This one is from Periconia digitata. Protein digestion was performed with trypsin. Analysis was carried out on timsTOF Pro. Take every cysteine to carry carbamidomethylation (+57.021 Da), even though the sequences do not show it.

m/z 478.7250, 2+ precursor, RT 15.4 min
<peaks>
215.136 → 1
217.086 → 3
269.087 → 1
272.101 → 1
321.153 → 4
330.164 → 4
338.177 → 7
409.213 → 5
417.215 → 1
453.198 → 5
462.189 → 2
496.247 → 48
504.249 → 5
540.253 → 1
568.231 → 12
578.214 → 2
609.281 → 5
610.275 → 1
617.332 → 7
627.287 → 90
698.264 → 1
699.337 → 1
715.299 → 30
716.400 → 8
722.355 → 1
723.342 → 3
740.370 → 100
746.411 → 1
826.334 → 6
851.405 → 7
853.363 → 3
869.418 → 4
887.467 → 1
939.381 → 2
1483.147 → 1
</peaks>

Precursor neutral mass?
Applying (m/z − 1.00728) × 2 yields 955.435 Da.

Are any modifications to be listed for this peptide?
Negative.

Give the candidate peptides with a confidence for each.
#1 SELMSAYR | 99%

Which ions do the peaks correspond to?
338.177 -> y2, 409.213 -> y3, 496.247 -> y4, 627.287 -> y5, 740.370 -> y6, 869.418 -> y7, 217.086 -> b2, 330.164 -> b3, 321.153 -> y2-NH3, 609.281 -> y5-H2O, 610.275 -> y5-NH3, 722.355 -> y6-H2O, 723.342 -> y6-NH3, 851.405 -> y7-H2O

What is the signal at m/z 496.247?
Assignment for m/z 496.247: y4, i.e. the last 4 residues (SAYR), charge 1+.

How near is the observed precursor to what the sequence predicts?
The computed m/z is 478.7289; the error is therefore -8.2 ppm.